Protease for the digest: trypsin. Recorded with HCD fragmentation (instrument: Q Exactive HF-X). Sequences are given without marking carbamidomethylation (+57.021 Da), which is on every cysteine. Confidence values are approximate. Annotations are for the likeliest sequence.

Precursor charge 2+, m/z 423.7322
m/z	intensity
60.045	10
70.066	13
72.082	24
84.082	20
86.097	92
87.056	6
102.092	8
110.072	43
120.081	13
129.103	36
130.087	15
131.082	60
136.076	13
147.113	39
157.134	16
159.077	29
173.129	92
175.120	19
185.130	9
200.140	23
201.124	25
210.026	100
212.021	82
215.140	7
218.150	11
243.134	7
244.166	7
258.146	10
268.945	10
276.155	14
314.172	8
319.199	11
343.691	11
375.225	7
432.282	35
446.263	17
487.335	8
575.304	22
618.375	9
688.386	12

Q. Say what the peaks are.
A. 60.05 (a1+) | 72.08 (Imm-V) | 84.08 (Imm-K-NH3) | 86.10 (Imm-L/I) | 129.10 (y1-H2O+) | 130.09 (y1-NH3+) | 131.08 (a2+) | 147.11 (y1+) | 159.08 (b2+) | 244.17 (a3+) | 314.17 (internal-ALE) | 375.23 (y3+) | 446.26 (y4+) | 575.30 (y5+) | 688.39 (y6+)

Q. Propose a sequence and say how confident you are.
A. {"SALEAEVK": 0.90, "SALEAVEK": 0.05}
Two adjacent residues could be the other way round.

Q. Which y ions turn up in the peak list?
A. y1, y3, y4, y5 and y6.

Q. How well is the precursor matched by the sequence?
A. Error +0.5 ppm vs. calculated m/z 423.7320.